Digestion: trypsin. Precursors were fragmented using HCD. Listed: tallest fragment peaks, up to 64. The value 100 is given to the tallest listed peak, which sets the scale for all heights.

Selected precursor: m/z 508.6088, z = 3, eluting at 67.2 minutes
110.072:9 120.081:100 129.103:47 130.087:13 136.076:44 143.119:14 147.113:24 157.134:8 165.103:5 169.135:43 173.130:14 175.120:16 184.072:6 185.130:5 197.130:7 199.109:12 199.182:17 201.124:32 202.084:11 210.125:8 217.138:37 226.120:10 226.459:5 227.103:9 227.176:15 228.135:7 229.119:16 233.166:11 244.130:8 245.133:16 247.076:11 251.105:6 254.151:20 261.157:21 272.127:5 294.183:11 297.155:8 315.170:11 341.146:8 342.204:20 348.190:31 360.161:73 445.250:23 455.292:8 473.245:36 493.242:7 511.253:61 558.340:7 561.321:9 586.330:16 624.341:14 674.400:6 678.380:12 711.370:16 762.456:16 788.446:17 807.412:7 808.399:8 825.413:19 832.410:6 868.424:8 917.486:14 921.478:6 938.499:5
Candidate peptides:
  LMDIIINSLYSNK, probability 50%
  LMDILINSLYSNK, probability 50%
These differ only by I and L, which have the same mass.
Observed mass: 1522.805 Da
Fragment ions (best match): 129.103 = y1-H2O | 130.087 = y1-NH3 | 136.076 = Y immonium | 147.113 = y1 | 173.130 = internal SL-CO | 184.072 = internal NS-H2O | 199.182 = internal II-CO | 201.124 = internal SL | 202.084 = internal NS | 217.138 = a2 | 227.176 = internal II | 228.135 = internal IN | 229.119 = internal DI | 244.130 = y2-NH3 | 245.133 = b2 | 247.076 = internal MD | 251.105 = internal YS | 261.157 = y2 | 297.155 = internal INS-H2O | 315.170 = internal INS | 342.204 = internal DII | 348.190 = y3 | 360.161 = b3 | 445.250 = a4 | 455.292 = internal DIII | 473.245 = b4 | 493.242 = y4-H2O | 511.253 = y4 | 586.330 = b5 | 624.341 = y5 | 711.370 = y6 | 825.413 = y7 | 921.478 = y8-NH3 | 938.499 = y8